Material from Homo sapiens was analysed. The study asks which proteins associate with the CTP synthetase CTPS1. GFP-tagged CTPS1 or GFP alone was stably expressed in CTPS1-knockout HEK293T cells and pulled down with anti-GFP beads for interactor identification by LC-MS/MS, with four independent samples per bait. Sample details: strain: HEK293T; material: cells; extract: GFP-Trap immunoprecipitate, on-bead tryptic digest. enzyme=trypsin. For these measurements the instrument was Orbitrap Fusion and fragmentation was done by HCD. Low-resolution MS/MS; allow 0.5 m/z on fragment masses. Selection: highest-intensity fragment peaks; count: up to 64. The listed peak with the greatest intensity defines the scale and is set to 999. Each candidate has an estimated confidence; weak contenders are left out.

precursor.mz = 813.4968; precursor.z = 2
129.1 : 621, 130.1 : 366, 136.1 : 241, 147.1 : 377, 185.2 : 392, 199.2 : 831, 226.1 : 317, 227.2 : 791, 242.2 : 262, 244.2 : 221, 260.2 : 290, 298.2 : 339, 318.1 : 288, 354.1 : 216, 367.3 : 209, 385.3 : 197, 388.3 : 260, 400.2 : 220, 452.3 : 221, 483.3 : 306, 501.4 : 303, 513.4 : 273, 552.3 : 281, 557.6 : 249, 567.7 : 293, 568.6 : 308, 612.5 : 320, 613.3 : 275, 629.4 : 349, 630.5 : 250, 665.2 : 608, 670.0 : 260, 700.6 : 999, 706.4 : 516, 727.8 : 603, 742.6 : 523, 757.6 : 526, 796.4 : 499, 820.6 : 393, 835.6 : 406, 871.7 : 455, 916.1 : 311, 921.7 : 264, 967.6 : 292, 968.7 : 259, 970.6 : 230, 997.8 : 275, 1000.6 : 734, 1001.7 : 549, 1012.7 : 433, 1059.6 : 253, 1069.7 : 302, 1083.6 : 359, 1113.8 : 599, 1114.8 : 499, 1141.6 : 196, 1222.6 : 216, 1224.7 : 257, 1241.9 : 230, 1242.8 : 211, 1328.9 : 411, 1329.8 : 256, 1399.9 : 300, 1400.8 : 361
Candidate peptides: {"LLASQLEEIKLQIK": "99%"}
PTMs: none | Formula: C74H132N18O22 | Precursor mass error: +1.7 ppm | Intensity explained: 52% | Source protein: Leucine zipper protein 1 (LUZP1, Q86V48)
Marked peaks:
ion	m/z
y1	147.1
y2	260.2
y3	388.3
y4	501.4
y5	629.4
y6	742.6
y7	871.7
y8	1000.6
y9	1113.8
y9^2	557.6
y10	1241.9
y11	1328.9
y11^2	665.2
y12	1399.9
y12^2	700.6
b2	227.2
b3	298.2
b4	385.3
b5	513.4
y1-H2O	129.1
y2-H2O	242.2
y4-H2O	483.3
y10-NH3	1224.7
b4-H2O	367.3
a2	199.2
y8 iso1	1001.7
y9 iso1	1114.8
y10 iso1	1242.8
y11 iso1	1329.8